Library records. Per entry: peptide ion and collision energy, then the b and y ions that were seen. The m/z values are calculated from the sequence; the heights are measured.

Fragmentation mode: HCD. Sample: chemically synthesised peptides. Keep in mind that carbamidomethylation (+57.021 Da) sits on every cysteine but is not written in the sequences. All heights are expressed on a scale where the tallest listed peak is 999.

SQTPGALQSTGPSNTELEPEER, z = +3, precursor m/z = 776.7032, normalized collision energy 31
175.119  70 "y1"
216.098  659 "b2"
265.632  70 "y4++"
304.162  270 "y2"
317.146  260 "b3"
530.257  999 "y4"
542.257  70 "b6"
655.341  70 "b7"
659.299  410 "y5"
772.384  559 "y6"
901.426  360 "y7"
1002.474  210 "y8"
1006.482  210 "y19++"
1116.517  80 "y9"
1203.549  150 "y10"
1300.602  80 "y11"
1357.623  90 "y12"
1545.703  60 "y14"

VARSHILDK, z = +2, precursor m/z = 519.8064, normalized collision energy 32
147.113  819 "y1"
171.113  50 "b2"
262.140  999 "y2"
276.156  200 "b5++"
327.214  100 "b3"
332.698  480 "b6++"
375.224  500 "y3"
389.240  170 "b7++"
434.754  20 "y7++"
446.754  719 "b8++"
470.272  60 "y8++"
488.308  100 "y4"
551.305  999 "b5"
625.367  20 "y5"
664.389  669 "b6"
712.399  60 "y6"
777.473  609 "b7"
868.500  30 "y7"
892.500  559 "b8"

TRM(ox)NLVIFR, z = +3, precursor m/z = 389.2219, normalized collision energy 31
175.119  360 "y1"
258.156  50 "b2"
260.121  70 "b4++"
316.663  20 "b5++"
322.187  250 "y2"
405.191  70 "b3"
435.271  999 "y3"
519.234  739 "b4"
534.340  509 "y4"
632.318  220 "b5"
647.424  10 "y5"
731.387  20 "b6"

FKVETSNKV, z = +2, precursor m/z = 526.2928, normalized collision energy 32
118.086  60 "y1"
246.181  130 "y2"
276.171  509 "b2"
360.224  70 "y3"
375.239  260 "b3"
447.256  80 "y4"
452.759  200 "y8++"
504.282  80 "b4"
548.304  250 "y5"
605.329  40 "b5"
677.346  490 "y6"
692.361  50 "b6"
776.415  999 "y7"
806.404  70 "b7"
904.510  80 "y8"
934.499  30 "b8"

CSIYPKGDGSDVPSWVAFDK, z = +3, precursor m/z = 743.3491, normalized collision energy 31
147.113  90 "y1"
248.070  210 "b2"
262.140  130 "y2"
361.154  270 "b3"
409.208  120 "y3"
475.243  579 "y8++"
480.245  290 "y4"
524.217  80 "b4"
524.777  20 "y9++"
579.314  170 "y5"
590.751  110 "b11++"
765.393  230 "y6"
804.389  60 "y15++"
852.425  370 "y7"
852.915  170 "y16++"
934.447  140 "y17++"
949.478  999 "y8"
990.989  20 "y18++"
1180.494  400 "b11"
1279.562  70 "b12"

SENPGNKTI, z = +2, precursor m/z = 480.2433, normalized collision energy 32
132.102  90 "y1"
217.082  769 "b2"
233.150  100 "y2"
315.184  420 "y6++"
331.125  120 "b3"
361.245  90 "y3"
372.206  100 "y7++"
475.287  70 "y4"
532.309  160 "y5"
629.362  999 "y6"
743.405  250 "y7"
828.385  40 "b8"